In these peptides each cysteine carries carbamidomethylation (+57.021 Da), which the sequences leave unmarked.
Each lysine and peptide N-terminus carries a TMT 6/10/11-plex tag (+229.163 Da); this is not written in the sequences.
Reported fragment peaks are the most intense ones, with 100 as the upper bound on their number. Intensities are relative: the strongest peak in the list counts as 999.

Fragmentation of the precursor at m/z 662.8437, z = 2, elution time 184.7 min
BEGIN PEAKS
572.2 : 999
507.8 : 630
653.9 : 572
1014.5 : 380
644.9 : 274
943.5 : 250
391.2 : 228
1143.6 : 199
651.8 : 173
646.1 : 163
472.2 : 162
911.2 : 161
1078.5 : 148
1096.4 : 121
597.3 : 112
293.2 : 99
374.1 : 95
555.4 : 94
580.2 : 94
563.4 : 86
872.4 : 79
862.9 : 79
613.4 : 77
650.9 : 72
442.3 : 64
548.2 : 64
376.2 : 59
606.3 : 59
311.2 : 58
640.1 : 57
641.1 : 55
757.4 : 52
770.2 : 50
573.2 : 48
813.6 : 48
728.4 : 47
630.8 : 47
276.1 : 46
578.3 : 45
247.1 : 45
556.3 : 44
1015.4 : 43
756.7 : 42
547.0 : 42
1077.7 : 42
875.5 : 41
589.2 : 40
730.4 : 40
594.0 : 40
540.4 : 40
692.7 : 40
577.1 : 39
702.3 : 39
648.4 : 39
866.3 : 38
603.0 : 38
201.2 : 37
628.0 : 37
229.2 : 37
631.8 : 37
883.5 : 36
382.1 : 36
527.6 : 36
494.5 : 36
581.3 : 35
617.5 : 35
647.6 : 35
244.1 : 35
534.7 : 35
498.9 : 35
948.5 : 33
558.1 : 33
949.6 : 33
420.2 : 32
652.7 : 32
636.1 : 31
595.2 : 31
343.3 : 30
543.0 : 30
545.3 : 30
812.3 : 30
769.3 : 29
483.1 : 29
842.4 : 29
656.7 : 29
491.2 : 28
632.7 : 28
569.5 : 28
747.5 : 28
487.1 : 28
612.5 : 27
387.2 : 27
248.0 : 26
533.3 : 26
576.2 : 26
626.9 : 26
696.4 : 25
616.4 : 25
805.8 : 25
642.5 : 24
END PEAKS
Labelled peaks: 311.2 y2+, 382.1 y3+, 770.2 y7+, 343.3 b1+, 442.3 b2+, 555.4 b3+, 757.4 b5+, 872.4 b6+, 943.5 b7+, 1014.5 b8+, 1143.6 b9+, 293.2 y2-H2O+, 642.5 a4+, 653.9 prec-H2O++, 556.3 b3+ isotope, 1015.4 b8+ isotope
Shortlist:
* IVLDSDAAEY (high)
Chemical formula: C56[13C]4H94N11[15N]O21
Monoisotopic mass: 1323.6761 Da
Intensity explained: 25%
Bonds covered: 8 of 9
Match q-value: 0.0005
Organism: Rattus norvegicus
Order not fixed by the main ion series: D4-S5

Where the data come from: The sample is from Rattus norvegicus. Sample conditions: strain: Han Wistar (RjHan:WI); time: 12 weeks on diet; diet: CDAA and CSAA animals mixed in one TMT plex. Digest: trypsin. Run on Orbitrap Fusion Lumos, fragmented with CID. Fragment masses are of low resolution, good to about 0.5 m/z.